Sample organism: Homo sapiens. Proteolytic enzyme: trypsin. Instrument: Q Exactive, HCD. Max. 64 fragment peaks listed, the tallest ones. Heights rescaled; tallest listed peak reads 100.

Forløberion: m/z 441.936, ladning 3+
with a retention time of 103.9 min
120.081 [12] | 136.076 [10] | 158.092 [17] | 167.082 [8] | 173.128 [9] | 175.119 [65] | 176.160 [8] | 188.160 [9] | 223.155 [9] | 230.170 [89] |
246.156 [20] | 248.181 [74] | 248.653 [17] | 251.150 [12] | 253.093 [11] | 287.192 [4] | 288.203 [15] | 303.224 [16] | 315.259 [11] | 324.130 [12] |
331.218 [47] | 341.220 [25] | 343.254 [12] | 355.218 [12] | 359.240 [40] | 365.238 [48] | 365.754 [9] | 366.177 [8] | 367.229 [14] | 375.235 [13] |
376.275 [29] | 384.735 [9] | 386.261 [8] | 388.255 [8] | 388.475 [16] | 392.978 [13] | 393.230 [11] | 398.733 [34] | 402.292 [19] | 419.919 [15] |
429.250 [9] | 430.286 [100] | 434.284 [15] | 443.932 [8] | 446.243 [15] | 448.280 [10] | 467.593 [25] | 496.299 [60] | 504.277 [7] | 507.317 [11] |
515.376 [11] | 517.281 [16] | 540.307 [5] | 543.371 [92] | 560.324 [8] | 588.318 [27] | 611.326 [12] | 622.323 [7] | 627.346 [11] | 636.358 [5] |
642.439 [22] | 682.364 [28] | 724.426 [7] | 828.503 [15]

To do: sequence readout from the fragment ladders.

Precursor m/z = 441.936, charge = 3+, neutral mass = 1322.786 Da.

We read the y series from the C-terminus, starting from water plus a proton (19.018):
y1 175.119: +156.101 = R
y2 246.156: +71.037 = A
y3 359.240: +113.084 = L/I
y4 496.299: +137.059 = H
y5 611.326: +115.027 = D
y6 682.364: +71.038 = A
Gap from the last y ion to MH+: 641.43 = a gap (residues unknown)

b ions, from the N-terminus, starting at a proton (1.007):
b1 331.218: +330.211 = T with the terminal +229.16
b2 430.286: +99.068 = V
b3 543.371: +113.085 = L/I
b4 642.439: +99.068 = V
b(n) 828.503: +186.064 = maybe W, or A + D, or E + G; order not shown

The peptide comes out as (tmt)-TVLVADHLAR, calculated mass 1322.787 Da. The masses do not tell L from I, so that choice is not read from the ladders.

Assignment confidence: 0.99
Peak labels: b2 430.286, b3 543.371, whole tag 230.170, y1 175.119, y4 496.299, b1 331.218, y3 359.240, y6 682.364, b4 642.439, y2 246.156, a2 402.292, y4(2+) 248.653, y1-NH3 158.092, a1 303.224, b6 828.503, y5 611.326, internal-ADH 324.130, internal-HL 251.150, internal-DH 253.093, a3 515.376, internal-HL-CO 223.155, internal-DHL 366.177